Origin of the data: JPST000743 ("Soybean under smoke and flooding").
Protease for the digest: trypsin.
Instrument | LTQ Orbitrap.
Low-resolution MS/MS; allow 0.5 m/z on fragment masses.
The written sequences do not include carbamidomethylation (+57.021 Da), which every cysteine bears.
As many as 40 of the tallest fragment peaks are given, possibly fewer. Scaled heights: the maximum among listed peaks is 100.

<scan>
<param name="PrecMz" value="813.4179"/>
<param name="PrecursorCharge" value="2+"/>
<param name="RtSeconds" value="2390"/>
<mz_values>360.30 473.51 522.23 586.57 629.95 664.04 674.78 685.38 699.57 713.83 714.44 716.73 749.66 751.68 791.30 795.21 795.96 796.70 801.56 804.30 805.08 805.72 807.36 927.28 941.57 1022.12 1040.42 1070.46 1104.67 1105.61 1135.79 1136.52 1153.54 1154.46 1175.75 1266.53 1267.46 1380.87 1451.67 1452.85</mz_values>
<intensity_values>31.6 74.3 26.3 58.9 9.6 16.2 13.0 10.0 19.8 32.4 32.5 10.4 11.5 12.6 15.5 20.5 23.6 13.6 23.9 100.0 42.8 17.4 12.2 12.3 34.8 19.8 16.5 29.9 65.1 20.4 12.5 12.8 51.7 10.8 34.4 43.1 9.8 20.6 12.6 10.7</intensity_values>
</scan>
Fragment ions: y3 = 360.30, y4 = 473.51, y5 = 586.57, y6 = 699.57, y8 = 941.57, y9 = 1104.67, y10 = 1175.75, y12 2+ = 674.78, b5 = 522.23, b6 = 685.38, b8 = 927.28, b9 = 1040.42, b10 = 1153.54, b11 = 1266.53, b12 = 1380.87, b13 = 1451.67, y11-H2O 2+ = 629.95, b10-H2O = 1135.79, b10-NH3 = 1136.52, p-H2O 2+ = 804.30, y9 iso1 = 1105.61, b10 iso1 = 1154.46, b11 iso1 = 1267.46, b13 iso1 = 1452.85
Possible identities: {"YDATAYNQIILNAR": "99%"}
Precursor error: +0.2 ppm; Explained intensity: 68%; Cleavages seen: 10 of 13; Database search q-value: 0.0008; Stretches of unproven order: Y1-D2, A3-T4, N7-Q8